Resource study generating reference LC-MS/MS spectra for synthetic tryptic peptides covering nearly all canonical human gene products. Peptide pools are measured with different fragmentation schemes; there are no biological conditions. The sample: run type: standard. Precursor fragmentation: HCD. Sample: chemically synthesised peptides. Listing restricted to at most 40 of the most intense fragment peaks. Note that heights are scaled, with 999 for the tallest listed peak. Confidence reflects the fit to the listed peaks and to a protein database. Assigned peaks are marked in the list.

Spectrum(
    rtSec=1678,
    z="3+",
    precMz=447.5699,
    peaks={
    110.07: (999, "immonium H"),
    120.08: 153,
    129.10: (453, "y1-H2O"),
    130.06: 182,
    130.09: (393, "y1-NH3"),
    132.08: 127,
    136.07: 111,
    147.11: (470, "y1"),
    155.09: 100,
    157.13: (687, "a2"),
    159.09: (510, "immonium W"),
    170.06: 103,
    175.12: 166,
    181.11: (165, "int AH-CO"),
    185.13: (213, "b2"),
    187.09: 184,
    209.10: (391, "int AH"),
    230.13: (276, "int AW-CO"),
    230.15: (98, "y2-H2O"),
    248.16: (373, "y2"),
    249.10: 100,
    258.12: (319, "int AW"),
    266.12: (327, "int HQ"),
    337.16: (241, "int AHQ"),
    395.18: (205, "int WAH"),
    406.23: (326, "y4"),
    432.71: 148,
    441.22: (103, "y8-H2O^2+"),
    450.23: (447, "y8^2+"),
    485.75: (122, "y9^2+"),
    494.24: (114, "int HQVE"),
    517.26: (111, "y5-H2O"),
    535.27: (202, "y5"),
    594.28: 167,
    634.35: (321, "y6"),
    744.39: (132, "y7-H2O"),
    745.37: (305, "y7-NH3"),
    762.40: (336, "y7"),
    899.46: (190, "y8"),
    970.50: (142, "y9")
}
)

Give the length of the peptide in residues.
Its length is 12 residues.

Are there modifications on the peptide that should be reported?
No reportable modification.

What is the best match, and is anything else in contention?
LAWAHQVEGTTK (0.99)

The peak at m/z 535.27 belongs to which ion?
m/z 535.27 = y5; the last 5 residues (EGTTK), charge 1+.

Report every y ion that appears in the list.
y1, y2, y4, y5, y6, y7, y8 and y9.